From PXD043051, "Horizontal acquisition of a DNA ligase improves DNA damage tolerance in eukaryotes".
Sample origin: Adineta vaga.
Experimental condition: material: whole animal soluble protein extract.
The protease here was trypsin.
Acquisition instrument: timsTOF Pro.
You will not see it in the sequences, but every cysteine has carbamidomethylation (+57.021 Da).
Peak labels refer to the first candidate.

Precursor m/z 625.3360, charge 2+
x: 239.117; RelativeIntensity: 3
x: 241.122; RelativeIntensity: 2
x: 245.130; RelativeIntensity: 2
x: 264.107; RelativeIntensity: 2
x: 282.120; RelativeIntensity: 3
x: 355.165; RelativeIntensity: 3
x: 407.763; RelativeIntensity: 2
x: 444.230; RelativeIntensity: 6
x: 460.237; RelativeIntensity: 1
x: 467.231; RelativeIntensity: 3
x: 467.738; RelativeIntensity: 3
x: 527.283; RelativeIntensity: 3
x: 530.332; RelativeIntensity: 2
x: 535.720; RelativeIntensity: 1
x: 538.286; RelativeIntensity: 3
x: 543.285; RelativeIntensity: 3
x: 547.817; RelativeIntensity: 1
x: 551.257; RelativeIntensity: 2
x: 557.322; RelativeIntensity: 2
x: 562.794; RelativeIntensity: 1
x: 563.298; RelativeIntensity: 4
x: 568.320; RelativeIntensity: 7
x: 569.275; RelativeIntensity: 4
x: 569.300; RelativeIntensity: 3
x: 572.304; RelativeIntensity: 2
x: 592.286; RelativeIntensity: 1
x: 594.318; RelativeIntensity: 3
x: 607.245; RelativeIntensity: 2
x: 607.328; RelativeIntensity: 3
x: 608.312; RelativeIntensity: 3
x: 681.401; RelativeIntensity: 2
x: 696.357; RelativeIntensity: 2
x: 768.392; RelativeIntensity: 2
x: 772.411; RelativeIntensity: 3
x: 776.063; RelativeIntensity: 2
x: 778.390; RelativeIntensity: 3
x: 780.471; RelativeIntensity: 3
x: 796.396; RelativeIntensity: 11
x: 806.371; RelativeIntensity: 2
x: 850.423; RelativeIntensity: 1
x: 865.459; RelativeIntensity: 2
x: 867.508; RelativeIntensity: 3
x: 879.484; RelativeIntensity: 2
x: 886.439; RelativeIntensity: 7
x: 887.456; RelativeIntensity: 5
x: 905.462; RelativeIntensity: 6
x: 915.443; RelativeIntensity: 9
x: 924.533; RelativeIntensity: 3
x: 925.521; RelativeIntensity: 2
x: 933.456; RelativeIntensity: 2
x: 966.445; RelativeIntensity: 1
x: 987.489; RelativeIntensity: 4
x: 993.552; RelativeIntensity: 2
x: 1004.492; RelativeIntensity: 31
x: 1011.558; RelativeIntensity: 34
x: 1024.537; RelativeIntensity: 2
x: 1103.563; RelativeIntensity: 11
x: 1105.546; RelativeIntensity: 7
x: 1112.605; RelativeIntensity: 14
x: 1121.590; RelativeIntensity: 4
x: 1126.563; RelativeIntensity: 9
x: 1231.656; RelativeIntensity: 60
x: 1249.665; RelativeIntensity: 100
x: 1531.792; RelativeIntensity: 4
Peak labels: 568.320 -> y6 | 681.401 -> y7 | 780.471 -> y8 | 867.508 -> y9 | 924.533 -> y10 | 1011.558 -> y11 | 1112.605 -> y12 | 239.117 -> b2 | 569.275 -> b6 | 796.396 -> b9 | 933.456 -> b10 | 467.231 -> b10^2 | 1004.492 -> b11 | 1103.563 -> b12 | 993.552 -> y11-18 | 551.257 -> b6-18 | 778.390 -> b9-18 | 915.443 -> b10-18 | 543.285 -> b12-18^2 | 905.462 -> a10 | 1249.665 -> prec
Best hit: HTSGSVLGGHAVK
How sure: 0.99
Alternatives: nothing close
PTMs: none
Molecular formula: C53H88N18O17
Calculated monoisotopic mass: 1248.6575 Da
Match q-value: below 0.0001